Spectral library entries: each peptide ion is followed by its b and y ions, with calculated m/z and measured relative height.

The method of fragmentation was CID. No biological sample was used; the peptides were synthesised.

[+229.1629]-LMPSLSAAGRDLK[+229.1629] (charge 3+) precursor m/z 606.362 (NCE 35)
188.642 : 2 y(1)++
343.254 : 40 b(1)+
376.276 : 33 y(1)+
409.258 : 2 y(5)++
444.777 : 6 y(6)++
474.295 : 56 b(2)+
480.295 : 6 y(7)++
489.360 : 71 y(2)+
523.811 : 4 y(8)++
571.348 : 4 b(3)+
580.353 : 6 y(9)++
623.869 : 6 y(10)++
658.380 : 15 b(4)+
664.863 : 50 b(11)++
672.396 : 88 y(11)++
721.405 : 12 b(12)++
737.916 : 100 y(12)++
771.464 : 13 b(5)+
817.509 : 2 y(5)+
858.496 : 10 b(6)+
888.546 : 2 y(6)+
929.533 : 8 b(7)+
959.584 : 2 y(7)+
1000.570 : 4 b(8)+
1046.616 : 2 y(8)+
1057.591 : 4 b(9)+
1343.784 : 4 y(11)+

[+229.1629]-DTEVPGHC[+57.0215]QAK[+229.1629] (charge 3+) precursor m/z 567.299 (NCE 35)
345.197 : 11 b(1)+
368.205 : 11 y(4)++
376.276 : 29 y(1)+
436.734 : 36 y(5)++
446.245 : 10 b(2)+
447.313 : 65 y(2)+
465.245 : 9 y(6)++
483.248 : 45 b(7)++
513.771 : 100 y(7)++
575.371 : 74 y(3)+
627.293 : 23 b(9)++
662.811 : 14 b(10)++
674.356 : 98 b(4)+
678.351 : 9 y(10)++
735.402 : 74 y(4)+
771.409 : 14 b(5)+
828.430 : 46 b(6)+
872.461 : 3 y(5)+
929.482 : 11 y(6)+
965.489 : 11 b(7)+
1026.535 : 3 y(7)+

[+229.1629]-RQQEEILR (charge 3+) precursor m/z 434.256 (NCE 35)
175.119 : 43 y(1)+
193.639 : 6 b(1)++
201.147 : 6 y(3)++
257.669 : 10 b(2)++
288.203 : 23 y(2)+
321.698 : 8 b(3)++
330.190 : 7 y(5)++
386.271 : 38 b(1)+
394.219 : 7 y(6)++
401.287 : 48 y(3)+
450.740 : 88 b(5)++
458.248 : 10 y(7)++
507.283 : 100 b(6)++
514.330 : 11 b(2)+
530.330 : 39 y(4)+
563.825 : 92 b(7)++
642.388 : 6 b(3)+
659.372 : 14 y(5)+
771.431 : 1 b(4)+
787.431 : 2 y(6)+
900.474 : 3 b(5)+
915.489 : 2 y(7)+
1013.558 : 3 b(6)+